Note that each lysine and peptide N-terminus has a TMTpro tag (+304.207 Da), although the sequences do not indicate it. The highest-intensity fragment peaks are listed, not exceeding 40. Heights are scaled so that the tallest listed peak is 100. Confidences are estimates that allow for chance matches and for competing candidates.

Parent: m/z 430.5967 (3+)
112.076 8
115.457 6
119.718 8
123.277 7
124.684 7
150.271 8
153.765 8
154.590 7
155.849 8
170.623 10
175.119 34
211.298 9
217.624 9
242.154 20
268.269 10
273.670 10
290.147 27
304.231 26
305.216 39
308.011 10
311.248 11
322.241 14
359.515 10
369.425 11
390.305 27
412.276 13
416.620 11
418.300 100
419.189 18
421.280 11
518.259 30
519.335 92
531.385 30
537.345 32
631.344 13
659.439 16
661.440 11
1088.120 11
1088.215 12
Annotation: 175.119: y1 +R, 290.147: y2 +D, 419.189: y3 +E, 518.259: y4 +V, 631.344: y5 +L, 418.300: b1 +L, 531.385: b2 +L, 659.439: b3 +Q, 390.305: a1, 305.216: whole tag
Possible identities: {"LLQLVEDR": "confident"}
Mods: only the fixed ones; Elemental formula: C51[13C]7H101N13[15N]2O17; Calculated monoisotopic mass: 1288.7675 Da; Precursor mass error: +0.6 ppm; Backbone bonds with an ion: 7 of 7; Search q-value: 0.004; Protein: Probable ATP-dependent RNA helicase DDX5 (Ddx5, Q61656); Taxon: Mus musculus; Observed mass: 1288.768 Da; Stretches of unproven order: none

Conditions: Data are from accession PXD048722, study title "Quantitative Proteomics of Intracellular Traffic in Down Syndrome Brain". Derived from Mus musculus. Experimental condition: strain: Ts65Dn x B6C3F1 offspring; material: cerebral cortex synaptic fraction; extract: Triton-insoluble synaptic fraction. The digestion used trypsin. Spectra were acquired on Orbitrap Fusion.